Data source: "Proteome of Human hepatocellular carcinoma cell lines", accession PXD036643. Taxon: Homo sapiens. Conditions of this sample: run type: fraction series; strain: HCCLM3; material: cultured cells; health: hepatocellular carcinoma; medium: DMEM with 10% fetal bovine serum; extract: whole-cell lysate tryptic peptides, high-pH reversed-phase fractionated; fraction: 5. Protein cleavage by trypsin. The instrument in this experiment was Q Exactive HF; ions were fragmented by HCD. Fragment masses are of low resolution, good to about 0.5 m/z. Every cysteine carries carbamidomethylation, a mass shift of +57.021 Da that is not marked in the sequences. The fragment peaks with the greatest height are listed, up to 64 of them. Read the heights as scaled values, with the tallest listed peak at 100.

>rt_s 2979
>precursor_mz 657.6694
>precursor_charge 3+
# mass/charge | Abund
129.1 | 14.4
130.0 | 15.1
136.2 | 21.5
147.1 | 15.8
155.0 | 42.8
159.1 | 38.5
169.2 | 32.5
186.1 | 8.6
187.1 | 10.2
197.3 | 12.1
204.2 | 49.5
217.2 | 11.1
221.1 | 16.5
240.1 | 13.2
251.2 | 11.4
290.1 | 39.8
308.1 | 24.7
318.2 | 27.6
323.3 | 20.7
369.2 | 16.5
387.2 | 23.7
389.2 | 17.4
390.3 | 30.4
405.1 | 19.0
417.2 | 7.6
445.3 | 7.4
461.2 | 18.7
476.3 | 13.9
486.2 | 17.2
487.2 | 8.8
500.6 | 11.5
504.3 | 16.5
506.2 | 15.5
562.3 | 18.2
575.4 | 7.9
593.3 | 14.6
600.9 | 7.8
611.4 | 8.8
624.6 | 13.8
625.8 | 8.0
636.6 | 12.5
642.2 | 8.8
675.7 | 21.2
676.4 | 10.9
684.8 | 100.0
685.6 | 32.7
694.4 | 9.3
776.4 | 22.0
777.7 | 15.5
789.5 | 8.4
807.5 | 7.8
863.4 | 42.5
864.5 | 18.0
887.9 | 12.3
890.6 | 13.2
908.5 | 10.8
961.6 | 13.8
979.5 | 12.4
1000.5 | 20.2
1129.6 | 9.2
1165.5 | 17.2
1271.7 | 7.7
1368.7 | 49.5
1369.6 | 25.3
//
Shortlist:
- VPGYSVPAAEHSTITAWGK (confident, 99%)
Formula: C90H135N23O27
Calculated monoisotopic mass: 1969.9898 Da
Precursor mass error: -1.7 ppm
Bonds covered: 15 of 18
Species: Homo sapiens
Cleavage: one end was not made by the enzyme
Residues whose order the peaks leave open: V1-P2, G3-Y4, T13-I14
Assigned peaks:
m/z 147.1: y1
m/z 204.2: y2
m/z 390.3: y3
m/z 461.2: y4
m/z 562.3: y5
m/z 776.4: y7
m/z 863.4: y8
m/z 1000.5: y9
m/z 500.6: y9(2+)
m/z 1129.6: y10
m/z 600.9: y11(2+)
m/z 1271.7: y12
m/z 636.6: y12(2+)
m/z 1368.7: y13
m/z 684.8: y13(2+)
m/z 887.9: y17(2+)
m/z 197.3: b2
m/z 417.2: b4
m/z 504.3: b5
m/z 129.1: y1-H2O
m/z 186.1: y2-H2O
m/z 187.1: y2-NH3
m/z 169.2: a2
m/z 476.3: a5
m/z 575.4: a6
m/z 389.2: a4 or y7(2+)
m/z 486.2: b5-H2O or b10(2+)
m/z 136.2: immonium Y
m/z 159.1: immonium W
m/z 864.5: y8 13C
m/z 1369.6: y13 13C